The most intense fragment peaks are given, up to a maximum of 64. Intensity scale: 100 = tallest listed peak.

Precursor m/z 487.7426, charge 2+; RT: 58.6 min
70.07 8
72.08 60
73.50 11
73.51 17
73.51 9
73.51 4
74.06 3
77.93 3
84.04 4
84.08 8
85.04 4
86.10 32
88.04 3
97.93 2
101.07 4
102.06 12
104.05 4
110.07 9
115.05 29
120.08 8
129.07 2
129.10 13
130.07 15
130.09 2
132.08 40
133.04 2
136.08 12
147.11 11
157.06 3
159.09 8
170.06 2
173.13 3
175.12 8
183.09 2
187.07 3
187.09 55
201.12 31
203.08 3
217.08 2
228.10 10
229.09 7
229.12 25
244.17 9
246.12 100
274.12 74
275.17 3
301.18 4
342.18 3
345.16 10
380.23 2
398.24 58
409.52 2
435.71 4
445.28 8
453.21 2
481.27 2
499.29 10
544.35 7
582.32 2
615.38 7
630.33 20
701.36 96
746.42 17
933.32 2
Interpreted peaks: y_1 +K at 147.11; y_2 +P at 244.17; y_3 +G at 301.18; y_4 +P at 398.24; y_5 +T at 499.29; y_6 +M at 630.33; y_7 +A at 701.36; b_2 +SW at 274.12; b_3 +A at 345.16; y_1-H2O at 129.10; y_1-NH3 at 130.09; y_4-H2O at 380.23; y_5-H2O at 481.27; y_8-NH3++ at 435.71; a_2 at 246.12; internal AM at 203.08; Imm-P at 70.07; Imm-T at 74.06; Imm-K-NH3 at 84.08; Imm-M at 104.05; Imm-W at 159.09
Peptide call: SWAMTPGPK, probability 99%
Precursor mass error: +1.5 ppm
Matched intensity: 48%
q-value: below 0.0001
Protein's organism: Nematostella vectensis
Residues the ladder does not order: S1-W2

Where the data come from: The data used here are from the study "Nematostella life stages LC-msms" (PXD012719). This one is from Nematostella vectensis. Proteins were subjected to digestion with trypsin. The mass spectrometer used was Q Exactive, with HCD as the fragmentation method.